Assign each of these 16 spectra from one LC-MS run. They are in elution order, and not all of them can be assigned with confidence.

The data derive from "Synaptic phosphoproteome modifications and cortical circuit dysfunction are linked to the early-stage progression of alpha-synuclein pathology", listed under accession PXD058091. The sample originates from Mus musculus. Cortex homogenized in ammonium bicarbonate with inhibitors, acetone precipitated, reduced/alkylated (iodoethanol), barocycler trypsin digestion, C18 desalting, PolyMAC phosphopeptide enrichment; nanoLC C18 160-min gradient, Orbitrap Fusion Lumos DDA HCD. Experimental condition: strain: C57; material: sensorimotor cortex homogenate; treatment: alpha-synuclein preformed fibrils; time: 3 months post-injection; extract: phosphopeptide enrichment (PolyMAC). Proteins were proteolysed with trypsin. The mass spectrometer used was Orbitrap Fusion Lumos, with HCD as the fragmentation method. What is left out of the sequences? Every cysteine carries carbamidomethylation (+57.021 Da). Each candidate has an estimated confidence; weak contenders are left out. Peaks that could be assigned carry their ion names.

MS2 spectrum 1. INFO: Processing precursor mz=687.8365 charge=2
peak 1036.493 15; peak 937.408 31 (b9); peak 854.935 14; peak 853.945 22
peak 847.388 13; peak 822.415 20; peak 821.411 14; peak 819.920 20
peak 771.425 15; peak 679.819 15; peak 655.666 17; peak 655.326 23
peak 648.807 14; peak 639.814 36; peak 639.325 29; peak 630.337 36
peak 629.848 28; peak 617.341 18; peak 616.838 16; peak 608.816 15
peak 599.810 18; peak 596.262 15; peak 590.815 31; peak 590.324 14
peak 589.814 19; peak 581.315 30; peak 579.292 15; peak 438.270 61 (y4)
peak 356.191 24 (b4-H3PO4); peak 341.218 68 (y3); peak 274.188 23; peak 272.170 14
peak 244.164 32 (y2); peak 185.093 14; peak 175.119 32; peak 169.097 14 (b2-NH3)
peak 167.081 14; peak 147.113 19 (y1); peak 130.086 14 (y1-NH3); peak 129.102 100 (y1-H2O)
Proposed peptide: KGTS(+79.97)PGSELPPPK
Certainty: 60%
Alternatives: KGT(+79.97)SPGSELPPPK, probability 20%; KGTSPGS(+79.97)ELPPPK, probability 5%
Positional isomers that this scan does not fully resolve.

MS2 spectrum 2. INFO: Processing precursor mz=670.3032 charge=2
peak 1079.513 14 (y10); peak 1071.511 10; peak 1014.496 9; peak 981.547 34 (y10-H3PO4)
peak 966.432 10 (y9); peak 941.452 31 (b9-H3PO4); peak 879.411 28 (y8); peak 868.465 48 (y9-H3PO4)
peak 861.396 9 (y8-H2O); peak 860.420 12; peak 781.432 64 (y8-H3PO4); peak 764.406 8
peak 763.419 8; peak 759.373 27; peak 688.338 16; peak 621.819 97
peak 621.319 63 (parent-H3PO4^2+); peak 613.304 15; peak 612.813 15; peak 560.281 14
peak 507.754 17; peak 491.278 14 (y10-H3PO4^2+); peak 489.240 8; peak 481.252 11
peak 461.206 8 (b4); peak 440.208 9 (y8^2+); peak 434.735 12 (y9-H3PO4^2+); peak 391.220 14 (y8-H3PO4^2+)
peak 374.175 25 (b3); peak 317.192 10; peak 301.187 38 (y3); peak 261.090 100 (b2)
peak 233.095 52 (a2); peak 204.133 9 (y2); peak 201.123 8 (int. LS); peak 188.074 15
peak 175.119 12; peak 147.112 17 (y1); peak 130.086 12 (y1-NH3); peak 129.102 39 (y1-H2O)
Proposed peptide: MELSPSRAS(+79.97)PGK
Certainty: 75%
Alternatives: MELSPS(+79.97)RASPGK, probability 15%
Positional isomers that this scan does not fully resolve.

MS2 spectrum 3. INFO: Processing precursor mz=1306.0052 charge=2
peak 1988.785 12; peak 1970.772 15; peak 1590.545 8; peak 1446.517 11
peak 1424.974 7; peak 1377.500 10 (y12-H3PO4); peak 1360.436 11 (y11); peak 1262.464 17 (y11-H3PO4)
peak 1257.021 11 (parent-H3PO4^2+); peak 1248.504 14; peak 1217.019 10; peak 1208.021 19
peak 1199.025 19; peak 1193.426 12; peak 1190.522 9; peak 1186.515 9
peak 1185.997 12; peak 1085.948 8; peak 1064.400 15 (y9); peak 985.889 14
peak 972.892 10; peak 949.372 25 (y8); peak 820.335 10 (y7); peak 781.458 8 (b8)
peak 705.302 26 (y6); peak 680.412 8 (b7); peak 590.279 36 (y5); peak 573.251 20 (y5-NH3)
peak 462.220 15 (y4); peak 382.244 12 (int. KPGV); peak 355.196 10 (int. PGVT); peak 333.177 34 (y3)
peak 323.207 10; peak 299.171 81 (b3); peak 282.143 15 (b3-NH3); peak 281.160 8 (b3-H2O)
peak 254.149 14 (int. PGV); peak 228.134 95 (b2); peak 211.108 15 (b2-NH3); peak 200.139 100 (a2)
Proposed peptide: NLAKPGVTS(+79.97)TSDS(+79.97)EDEDDQEGEK
Certainty: 45%
Alternatives: NLAKPGVTSTS(+79.97)DS(+79.97)EDEDDQEGEK, probability 30%; NLAKPGVTST(+79.97)SDS(+79.97)EDEDDQEGEK, probability 20%
Positional isomers that this scan does not fully resolve.

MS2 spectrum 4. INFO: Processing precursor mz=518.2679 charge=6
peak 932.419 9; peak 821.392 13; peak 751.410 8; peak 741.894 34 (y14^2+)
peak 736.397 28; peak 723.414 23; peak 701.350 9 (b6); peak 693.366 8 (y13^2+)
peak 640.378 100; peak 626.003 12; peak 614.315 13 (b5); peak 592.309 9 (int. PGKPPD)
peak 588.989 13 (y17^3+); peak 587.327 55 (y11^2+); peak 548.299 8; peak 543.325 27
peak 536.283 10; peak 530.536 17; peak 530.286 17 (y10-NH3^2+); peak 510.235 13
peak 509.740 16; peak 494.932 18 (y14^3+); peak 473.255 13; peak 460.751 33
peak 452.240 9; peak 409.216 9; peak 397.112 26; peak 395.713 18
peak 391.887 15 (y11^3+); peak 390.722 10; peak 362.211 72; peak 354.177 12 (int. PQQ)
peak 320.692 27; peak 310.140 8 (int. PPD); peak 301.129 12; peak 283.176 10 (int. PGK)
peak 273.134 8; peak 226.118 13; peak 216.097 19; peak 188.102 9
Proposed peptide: KQELDSSQAPQQPGKPPDPGRPPQHGLSK
Certainty: 60%
Alternatives: something else, probability 40%

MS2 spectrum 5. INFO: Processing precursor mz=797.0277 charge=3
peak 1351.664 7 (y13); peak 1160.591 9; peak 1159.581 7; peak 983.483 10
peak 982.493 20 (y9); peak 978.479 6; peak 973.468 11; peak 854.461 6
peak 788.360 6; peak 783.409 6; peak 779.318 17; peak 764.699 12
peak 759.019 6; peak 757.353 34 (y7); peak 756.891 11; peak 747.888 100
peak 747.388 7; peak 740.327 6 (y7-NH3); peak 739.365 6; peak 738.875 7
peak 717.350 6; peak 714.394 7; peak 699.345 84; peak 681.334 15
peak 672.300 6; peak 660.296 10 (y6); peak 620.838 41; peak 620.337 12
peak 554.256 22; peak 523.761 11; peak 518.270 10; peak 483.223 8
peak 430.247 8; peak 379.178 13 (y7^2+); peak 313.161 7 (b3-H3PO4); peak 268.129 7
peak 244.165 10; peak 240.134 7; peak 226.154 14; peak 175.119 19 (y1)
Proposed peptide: RSS(+79.97)EPQLCPGNTPKPPGESDR
Certainty: 50%
Alternatives: RS(+79.97)SEPQLCPGNTPKPPGESDR, probability 30%; RSSEPQLCPGNT(+79.97)PKPPGESDR, probability 5%
Positional isomers that this scan does not fully resolve.

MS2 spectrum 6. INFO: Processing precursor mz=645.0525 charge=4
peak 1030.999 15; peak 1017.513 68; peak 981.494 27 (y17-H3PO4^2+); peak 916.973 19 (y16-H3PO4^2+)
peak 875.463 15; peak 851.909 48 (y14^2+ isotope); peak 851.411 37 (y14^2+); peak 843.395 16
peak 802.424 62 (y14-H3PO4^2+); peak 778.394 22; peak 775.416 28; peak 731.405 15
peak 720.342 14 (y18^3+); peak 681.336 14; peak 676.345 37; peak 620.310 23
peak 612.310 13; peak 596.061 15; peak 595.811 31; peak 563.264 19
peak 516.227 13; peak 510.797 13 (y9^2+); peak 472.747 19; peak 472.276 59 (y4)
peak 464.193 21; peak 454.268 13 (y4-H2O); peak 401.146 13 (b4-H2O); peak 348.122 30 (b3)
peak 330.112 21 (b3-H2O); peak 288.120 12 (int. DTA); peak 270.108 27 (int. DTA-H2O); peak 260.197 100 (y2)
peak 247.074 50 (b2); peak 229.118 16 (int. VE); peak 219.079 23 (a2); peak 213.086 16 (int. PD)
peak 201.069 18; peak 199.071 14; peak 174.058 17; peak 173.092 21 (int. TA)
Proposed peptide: MDTAVETQPTCRS(+79.97)PSHKVPDLK
Certainty: 70%
Alternatives: MDTAVETQPT(+79.97)CRSPSHKVPDLK, probability 10%; MDTAVETQPTCRSPS(+79.97)HKVPDLK, probability 10%
Positional isomers that this scan does not fully resolve.

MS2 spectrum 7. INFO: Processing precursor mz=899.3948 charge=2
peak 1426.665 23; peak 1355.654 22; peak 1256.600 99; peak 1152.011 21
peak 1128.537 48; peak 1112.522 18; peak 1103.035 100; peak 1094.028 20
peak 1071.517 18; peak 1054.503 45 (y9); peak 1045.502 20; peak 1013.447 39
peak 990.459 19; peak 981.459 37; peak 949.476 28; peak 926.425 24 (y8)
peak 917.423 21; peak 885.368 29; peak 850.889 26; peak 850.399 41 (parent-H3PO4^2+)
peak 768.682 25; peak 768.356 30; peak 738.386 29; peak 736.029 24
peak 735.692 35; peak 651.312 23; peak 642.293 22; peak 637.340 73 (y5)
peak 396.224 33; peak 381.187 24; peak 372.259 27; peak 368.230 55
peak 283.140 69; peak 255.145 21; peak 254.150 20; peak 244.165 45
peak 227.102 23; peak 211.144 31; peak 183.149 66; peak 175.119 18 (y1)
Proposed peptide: QSSLT(+79.97)FQSSDPEHVR
Certainty: 35%
Alternatives: QSS(+79.97)LTFQSSDPEHVR, probability 30%; QS(+79.97)SLTFQSSDPEHVR, probability 20%
Positional isomers that this scan does not fully resolve.

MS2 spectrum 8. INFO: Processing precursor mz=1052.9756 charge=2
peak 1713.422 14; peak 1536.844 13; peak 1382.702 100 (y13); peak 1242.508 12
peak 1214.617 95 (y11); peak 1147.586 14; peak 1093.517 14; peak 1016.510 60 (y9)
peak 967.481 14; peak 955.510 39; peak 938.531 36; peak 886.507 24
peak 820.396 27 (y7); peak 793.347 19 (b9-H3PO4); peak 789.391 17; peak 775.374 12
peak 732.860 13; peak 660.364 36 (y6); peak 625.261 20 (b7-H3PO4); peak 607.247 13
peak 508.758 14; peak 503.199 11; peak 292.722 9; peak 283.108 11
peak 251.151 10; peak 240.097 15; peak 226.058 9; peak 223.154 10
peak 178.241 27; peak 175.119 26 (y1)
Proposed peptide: GQDGS(+79.97)PTPAPTPVCPSTSLR
Certainty: 60%
Alternatives: GQDGSPT(+79.97)PAPTPVCPSTSLR, probability 30%
Positional isomers that this scan does not fully resolve.

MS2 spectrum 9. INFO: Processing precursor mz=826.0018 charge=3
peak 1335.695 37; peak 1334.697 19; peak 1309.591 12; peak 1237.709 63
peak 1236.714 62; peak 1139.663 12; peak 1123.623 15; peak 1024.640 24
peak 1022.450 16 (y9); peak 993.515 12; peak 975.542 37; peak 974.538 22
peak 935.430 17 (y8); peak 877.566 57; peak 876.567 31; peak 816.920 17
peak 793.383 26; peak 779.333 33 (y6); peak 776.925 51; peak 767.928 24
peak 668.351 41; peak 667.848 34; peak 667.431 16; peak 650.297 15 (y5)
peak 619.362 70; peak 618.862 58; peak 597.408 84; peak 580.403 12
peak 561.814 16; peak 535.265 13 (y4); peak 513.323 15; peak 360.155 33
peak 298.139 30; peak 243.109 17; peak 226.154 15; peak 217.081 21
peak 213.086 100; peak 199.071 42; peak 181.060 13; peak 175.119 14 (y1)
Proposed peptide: S(+79.97)SDPDLSVNSDQESGVEDLSCR
Certainty: 30%
Alternatives: SSDPDLS(+79.97)VNSDQESGVEDLSCR, probability 20%; SS(+79.97)DPDLSVNSDQESGVEDLSCR, probability 15%; SSDPDLSVNS(+79.97)DQESGVEDLSCR, probability 10%; something else, probability 25%
Positional isomers that this scan does not fully resolve.

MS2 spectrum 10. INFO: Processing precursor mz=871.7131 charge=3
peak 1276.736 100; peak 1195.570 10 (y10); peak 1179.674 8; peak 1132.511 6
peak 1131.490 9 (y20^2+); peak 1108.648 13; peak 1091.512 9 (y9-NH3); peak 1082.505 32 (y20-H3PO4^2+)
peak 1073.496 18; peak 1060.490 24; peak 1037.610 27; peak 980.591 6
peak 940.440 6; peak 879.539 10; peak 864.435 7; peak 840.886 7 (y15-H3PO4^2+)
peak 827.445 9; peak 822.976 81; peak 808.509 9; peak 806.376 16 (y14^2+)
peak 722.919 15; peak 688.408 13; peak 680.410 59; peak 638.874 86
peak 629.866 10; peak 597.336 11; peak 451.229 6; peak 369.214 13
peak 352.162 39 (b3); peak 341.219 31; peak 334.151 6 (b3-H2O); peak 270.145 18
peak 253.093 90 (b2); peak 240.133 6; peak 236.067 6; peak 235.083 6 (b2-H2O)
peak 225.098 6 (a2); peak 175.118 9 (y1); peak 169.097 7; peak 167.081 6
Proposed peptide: DHVPSTPTS(+79.97)PFGDSMESSTELRR
Certainty: 85%
Alternatives: something else, probability 15%

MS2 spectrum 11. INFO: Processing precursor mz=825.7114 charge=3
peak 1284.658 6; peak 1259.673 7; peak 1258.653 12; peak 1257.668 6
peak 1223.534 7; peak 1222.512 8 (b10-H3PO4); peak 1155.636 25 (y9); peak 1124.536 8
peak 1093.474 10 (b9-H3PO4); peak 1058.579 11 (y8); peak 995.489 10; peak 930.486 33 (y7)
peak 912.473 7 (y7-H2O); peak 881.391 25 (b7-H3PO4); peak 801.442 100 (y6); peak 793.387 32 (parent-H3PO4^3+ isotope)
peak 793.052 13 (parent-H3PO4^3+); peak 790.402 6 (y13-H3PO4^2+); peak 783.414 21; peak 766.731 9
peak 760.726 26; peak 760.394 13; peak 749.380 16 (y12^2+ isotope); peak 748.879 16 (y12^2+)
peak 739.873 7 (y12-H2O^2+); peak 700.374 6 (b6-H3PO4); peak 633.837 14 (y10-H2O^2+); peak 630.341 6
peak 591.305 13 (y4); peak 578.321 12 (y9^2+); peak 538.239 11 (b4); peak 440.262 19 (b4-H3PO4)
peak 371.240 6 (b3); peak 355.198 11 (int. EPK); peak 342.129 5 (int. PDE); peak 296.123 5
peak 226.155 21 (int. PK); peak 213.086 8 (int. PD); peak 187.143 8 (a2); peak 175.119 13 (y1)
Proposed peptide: TIRS(+79.97)PYT(+79.97)PDEPKEPIWVMR
Certainty: 99%
Alternatives: none in contention

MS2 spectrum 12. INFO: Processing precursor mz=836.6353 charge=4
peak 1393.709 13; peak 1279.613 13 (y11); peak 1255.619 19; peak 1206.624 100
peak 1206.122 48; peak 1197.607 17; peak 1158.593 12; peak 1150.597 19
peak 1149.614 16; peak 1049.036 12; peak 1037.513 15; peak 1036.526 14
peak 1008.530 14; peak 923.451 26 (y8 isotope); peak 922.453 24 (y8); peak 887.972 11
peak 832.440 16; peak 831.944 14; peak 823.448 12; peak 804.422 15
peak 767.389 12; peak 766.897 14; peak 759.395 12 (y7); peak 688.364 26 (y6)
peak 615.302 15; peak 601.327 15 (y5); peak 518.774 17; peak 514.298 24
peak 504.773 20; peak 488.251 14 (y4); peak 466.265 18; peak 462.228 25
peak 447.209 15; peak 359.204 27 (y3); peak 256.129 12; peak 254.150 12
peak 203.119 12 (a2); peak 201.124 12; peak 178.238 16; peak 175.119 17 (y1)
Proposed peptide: VMGS(+79.97)PEKSDIYDVGAGQHLELDYASLEPSR
Certainty: 70%
Alternatives: VMGSPEKS(+79.97)DIYDVGAGQHLELDYASLEPSR, probability 10%; VMGSPEKSDIY(+79.97)DVGAGQHLELDYASLEPSR, probability 5%
Positional isomers that this scan does not fully resolve.

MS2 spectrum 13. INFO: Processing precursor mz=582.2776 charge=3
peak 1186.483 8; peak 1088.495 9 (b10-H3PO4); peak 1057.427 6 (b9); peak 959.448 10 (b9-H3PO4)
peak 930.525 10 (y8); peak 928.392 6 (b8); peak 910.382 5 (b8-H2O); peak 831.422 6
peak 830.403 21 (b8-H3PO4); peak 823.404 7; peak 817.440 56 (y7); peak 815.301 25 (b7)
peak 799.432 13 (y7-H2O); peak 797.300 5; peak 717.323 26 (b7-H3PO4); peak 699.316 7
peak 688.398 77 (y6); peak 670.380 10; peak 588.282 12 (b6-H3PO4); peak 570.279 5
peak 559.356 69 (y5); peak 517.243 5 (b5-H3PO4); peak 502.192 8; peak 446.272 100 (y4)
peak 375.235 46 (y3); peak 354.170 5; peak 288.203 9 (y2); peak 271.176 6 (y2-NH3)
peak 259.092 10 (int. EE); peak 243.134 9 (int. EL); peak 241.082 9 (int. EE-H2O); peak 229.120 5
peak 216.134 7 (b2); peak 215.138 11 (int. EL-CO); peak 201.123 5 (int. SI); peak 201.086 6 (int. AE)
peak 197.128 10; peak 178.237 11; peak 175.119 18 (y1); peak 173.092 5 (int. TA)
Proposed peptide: SKS(+79.97)MTAELEELASIR
Certainty: 55%
Alternatives: SKSMT(+79.97)AELEELASIR, probability 35%; S(+79.97)KSMTAELEELASIR, probability 5%
Positional isomers that this scan does not fully resolve.

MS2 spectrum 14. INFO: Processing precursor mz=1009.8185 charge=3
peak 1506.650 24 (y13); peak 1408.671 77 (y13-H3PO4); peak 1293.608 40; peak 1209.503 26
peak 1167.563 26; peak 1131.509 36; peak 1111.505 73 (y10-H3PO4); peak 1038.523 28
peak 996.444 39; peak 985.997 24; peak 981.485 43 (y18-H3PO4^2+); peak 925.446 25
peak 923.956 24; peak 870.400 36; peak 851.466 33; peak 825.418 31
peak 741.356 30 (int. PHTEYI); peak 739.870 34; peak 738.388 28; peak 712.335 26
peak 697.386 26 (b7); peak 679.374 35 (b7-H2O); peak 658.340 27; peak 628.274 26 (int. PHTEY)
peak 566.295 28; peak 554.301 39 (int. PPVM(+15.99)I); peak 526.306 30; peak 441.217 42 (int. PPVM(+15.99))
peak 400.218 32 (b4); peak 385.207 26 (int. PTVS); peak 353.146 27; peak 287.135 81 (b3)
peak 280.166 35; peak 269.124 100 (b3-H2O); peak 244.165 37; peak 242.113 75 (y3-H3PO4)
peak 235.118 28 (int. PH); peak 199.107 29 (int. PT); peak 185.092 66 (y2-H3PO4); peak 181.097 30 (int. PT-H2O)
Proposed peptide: GTQLPTVSPSPPVM(+15.99)IPTVPHTEYIEGS(+79.97)P
Certainty: 85%
Alternatives: something else, probability 15%

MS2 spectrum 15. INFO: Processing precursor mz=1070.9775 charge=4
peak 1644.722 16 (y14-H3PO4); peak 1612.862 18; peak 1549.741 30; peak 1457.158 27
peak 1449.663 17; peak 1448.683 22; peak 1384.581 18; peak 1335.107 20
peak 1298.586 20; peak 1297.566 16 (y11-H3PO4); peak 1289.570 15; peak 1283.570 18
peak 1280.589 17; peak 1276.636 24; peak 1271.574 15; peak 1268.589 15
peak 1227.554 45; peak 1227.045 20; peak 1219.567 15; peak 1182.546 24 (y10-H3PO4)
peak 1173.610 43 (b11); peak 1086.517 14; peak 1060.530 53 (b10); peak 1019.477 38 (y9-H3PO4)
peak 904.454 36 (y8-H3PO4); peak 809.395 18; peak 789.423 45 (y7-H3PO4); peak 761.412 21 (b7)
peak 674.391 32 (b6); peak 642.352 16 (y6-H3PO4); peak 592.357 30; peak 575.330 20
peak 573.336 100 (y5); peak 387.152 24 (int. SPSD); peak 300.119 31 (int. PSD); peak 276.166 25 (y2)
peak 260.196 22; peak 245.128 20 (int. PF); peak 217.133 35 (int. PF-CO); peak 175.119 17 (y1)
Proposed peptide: VKEFGISPSDIPFSQGGGSRPDLS(+79.97)PSYDYDDFS(+79.97)PSITR
Certainty: 55%
Alternatives: VKEFGISPSDIPFS(+79.97)QGGGSRPDLSPSYDYDDFS(+79.97)PSITR, probability 20%; VKEFGISPSDIPFSQGGGS(+79.97)RPDLSPSYDYDDFS(+79.97)PSITR, probability 15%; something else, probability 10%
Positional isomers that this scan does not fully resolve.

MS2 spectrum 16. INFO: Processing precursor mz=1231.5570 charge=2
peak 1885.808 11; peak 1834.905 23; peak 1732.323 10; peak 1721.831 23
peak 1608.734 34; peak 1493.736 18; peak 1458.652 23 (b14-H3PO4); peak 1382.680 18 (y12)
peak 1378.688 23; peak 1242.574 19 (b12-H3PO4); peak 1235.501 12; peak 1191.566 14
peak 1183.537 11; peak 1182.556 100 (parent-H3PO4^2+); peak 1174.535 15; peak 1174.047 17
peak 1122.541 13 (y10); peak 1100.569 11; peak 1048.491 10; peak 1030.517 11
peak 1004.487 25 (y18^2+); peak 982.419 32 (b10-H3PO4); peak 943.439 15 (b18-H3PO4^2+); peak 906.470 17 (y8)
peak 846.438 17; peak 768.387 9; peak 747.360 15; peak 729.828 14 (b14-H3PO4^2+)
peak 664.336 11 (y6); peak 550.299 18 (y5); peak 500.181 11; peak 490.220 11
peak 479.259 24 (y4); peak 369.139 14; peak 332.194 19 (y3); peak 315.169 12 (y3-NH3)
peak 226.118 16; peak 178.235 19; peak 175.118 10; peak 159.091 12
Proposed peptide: SAES(+79.97)PRDAADLFTDLENAFQGK
Certainty: 70%
Alternatives: S(+79.97)AESPRDAADLFTDLENAFQGK, probability 20%
Positional isomers that this scan does not fully resolve.